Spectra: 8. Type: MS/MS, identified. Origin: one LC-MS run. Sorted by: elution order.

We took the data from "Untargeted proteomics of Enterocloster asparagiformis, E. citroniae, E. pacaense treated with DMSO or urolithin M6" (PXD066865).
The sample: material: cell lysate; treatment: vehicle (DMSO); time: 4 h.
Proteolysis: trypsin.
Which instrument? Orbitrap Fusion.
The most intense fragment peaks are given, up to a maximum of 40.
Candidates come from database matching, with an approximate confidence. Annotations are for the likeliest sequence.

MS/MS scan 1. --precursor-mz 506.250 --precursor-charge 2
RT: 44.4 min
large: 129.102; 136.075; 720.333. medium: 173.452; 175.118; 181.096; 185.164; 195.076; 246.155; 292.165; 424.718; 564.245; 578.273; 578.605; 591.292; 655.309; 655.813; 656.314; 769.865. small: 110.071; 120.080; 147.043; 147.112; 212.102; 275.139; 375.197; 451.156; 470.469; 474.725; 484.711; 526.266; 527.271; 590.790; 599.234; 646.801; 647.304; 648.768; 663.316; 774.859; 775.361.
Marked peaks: 175.118 [y1 +R], 451.156 [y3 +C[+58.0055]D], 564.245 [y4 +I], 663.316 [y5 +V], 720.333 [y6 +G], 424.718 [y7++ +K], 292.165 [b2 +YK], 275.139 [b2-NH3], 136.075 [imm Y]
Sequences that fit: {"YKGVIC[+58.0055]DR": "fairly high"}

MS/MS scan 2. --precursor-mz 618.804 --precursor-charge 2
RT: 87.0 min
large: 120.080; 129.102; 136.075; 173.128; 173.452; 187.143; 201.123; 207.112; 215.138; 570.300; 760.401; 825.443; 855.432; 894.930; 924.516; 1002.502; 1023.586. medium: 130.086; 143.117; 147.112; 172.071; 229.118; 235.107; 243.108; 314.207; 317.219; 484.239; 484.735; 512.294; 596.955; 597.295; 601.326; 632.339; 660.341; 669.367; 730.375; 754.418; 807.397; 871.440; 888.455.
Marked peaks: 147.112 [y1 +K], 317.219 [y3 +GL], 632.339 [y5 +WE], 760.401 [y7 +GA], 888.455 [y8 +Q], 1002.502 [y9 +N], 235.107 [b2 +SF], 129.102 [y1-H2O], 130.086 [y1-NH3], 871.440 [y8-NH3], 207.112 [a2], 120.080 [imm F]
Sequences that fit: {"SFNQGAWEGLK": "high"}
PTMs: none | Backbone bonds with an ion: 6 of 10 | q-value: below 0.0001

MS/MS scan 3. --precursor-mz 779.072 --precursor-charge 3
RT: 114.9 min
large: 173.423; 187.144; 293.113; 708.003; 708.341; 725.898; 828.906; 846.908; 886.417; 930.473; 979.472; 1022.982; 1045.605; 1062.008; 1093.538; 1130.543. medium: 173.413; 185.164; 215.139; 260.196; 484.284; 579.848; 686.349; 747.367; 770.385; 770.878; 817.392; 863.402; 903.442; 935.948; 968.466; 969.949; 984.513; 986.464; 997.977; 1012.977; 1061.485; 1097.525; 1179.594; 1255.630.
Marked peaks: 686.349 [y6], 817.392 [y7 +M], 930.473 [y8 +L], 1093.538 [y9 +Y], 997.977 [y17++], 185.164 [a2]
Sequences that fit: {"IVKAEC[+58.0055]LADKIYLMDVEAPR": "fairly high"}

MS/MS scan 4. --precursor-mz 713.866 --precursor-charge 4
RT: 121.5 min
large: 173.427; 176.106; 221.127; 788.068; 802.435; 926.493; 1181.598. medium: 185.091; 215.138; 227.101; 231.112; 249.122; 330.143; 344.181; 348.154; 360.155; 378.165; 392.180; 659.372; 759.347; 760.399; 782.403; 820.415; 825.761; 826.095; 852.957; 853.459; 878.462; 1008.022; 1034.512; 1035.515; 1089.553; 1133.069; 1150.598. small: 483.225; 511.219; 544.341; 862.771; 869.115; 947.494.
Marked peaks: 544.341 [y5], 659.372 [y6 +D], 1150.598 [y10], 802.435 [y14++], 852.957 [y15++ +T], 926.493 [y16++ +F], 1008.022 [y17++ +Y], 1089.553 [y18++ +Y], 1133.069 [y19++ +S], 1181.598 [y20++ +P], 788.068 [y20+++], 825.761 [y21+++ +L], 249.122 [b2 +FT], 378.165 [b3 +E], 231.112 [b2-H2O], 360.155 [b3-H2O], 221.127 [a2], 185.091 [int. PS], 330.143 [int. PSY-H2O], 344.181 [int. TEL], 348.154 [int. PSY], 511.219 [int. PSYY], 826.095 [y21+++ iso1], 853.459 [y15++ iso1]
Sequences that fit: {"FTELPSYYFTPDKLEAYKDGNLLK": "high"}
PTMs: none | Backbone bonds with an ion: 12 of 23 | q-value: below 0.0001 | Taxon: Enterocloster hominis

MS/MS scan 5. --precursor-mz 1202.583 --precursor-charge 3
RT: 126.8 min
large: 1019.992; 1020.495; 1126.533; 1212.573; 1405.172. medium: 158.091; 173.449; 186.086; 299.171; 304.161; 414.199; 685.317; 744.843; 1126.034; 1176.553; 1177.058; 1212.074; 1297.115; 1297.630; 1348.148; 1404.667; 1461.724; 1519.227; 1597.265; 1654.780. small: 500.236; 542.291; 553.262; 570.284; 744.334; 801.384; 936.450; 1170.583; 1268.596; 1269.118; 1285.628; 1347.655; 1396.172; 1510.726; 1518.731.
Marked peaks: 304.161 [y2 +ER], 1170.583 [y9], 1285.628 [y10 +D], 744.334 [y12++ +SD], 1019.992 [y18++], 1126.034 [y20++ +PD], 1176.553 [y21++ +T], 1212.074 [y22++ +A], 1268.596 [y23++ +I], 1297.115 [y24++ +G], 1347.655 [y25++ +T], 1404.667 [y26++ +N], 1518.731 [y28++ +DI], 186.086 [b2 +NA], 299.171 [b3 +L], 414.199 [b4 +D], 570.284 [b6 +GV], 685.317 [b7 +D], 1396.172 [y26-NH3++], 553.262 [b6-NH3], 158.091 [a2], 542.291 [a6], 744.843 [y12++ iso1], 1020.495 [y18++ iso1], 1126.533 [y20++ iso1], 1212.573 [y22++ iso1], 1405.172 [y26++ iso1]
Sequences that fit: {"NALDGVDINTGIATPDPAGNVLSDDVYVYRADER": "high"}
PTMs: none | Backbone bonds with an ion: 17 of 33 | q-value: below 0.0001 | Taxon: Enterocloster hominis

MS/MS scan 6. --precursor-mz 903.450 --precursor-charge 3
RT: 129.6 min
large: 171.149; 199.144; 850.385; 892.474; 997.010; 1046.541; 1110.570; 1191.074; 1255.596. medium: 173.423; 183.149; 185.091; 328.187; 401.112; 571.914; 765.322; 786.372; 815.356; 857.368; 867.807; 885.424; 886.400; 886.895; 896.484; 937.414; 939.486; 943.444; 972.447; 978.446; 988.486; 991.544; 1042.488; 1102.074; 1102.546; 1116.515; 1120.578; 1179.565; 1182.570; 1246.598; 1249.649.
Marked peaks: 892.474 [y8], 991.544 [y9 +V], 1120.578 [y10 +E], 939.486 [y18++], 997.010 [y19++ +D], 1046.541 [y20++ +V], 1110.570 [y21++ +Q], 1191.074 [y22++ +C[+58.0055]], 1255.596 [y23++ +E], 199.144 [b2 +VV], 328.187 [b3 +E], 988.486 [y19-NH3++], 1182.570 [y22-NH3++], 1246.598 [y23-H2O++], 786.372 [b15-NH3++], 850.385 [b16-H2O++], 171.149 [a2]
Sequences that fit: {"VVEC[+58.0055]QVDSSAEAALKEVPDLTATFK": "fairly high"}

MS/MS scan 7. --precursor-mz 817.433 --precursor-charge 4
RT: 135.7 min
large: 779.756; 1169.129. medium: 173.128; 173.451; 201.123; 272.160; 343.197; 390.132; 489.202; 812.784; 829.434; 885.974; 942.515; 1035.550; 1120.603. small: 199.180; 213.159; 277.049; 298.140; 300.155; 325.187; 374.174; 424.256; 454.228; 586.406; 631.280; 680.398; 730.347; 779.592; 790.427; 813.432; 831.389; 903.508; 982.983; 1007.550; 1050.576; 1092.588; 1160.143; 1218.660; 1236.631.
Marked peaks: 586.406 [y5], 829.434 [y15++], 885.974 [y16++ +I], 942.515 [y17++ +I], 1035.550 [y19++ +GE], 1120.603 [y21++ +GI], 1169.129 [y22++ +P], 779.756 [y22+++], 1218.660 [y23++ +V], 812.784 [y23+++], 201.123 [b2 +TV], 272.160 [b3 +A], 343.197 [b4 +A], 831.389 [b8], 325.187 [b4-H2O], 424.256 [b5-H2O], 1236.631 [b13-H2O], 173.128 [a2], 213.159 [int. LV], 277.049 [int. DC[+58.0055]], 300.155 [int. IGE], 374.174 [int. C[+58.0055]LV], 390.132 [int. DC[+58.0055]L], 454.228 [int. PGIGE], 489.202 [int. VDC[+58.0055]L]
Sequences that fit: {"TVAAVDC[+58.0055]LVPGIGEIIGGSQREDNLDKLVAR": "fairly high"}
Taxon: Enterocloster hominis

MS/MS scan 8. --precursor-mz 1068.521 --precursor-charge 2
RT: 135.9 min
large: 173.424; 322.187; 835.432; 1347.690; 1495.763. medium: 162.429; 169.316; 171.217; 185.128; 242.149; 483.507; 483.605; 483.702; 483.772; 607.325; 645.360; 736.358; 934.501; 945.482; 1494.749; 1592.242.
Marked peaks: 322.187 [y2 +FR], 607.325 [y5 +GLD], 736.358 [y6 +E], 835.432 [y7 +V], 934.501 [y8 +V], 1347.690 [y12], 1494.749 [y13 +F], 1495.763 [y13 iso1]
Sequences that fit: {"GANVGDGAFGENLVVEGLDFR": "fairly high"}
PTMs: none | Backbone bonds with an ion: 7 of 20 | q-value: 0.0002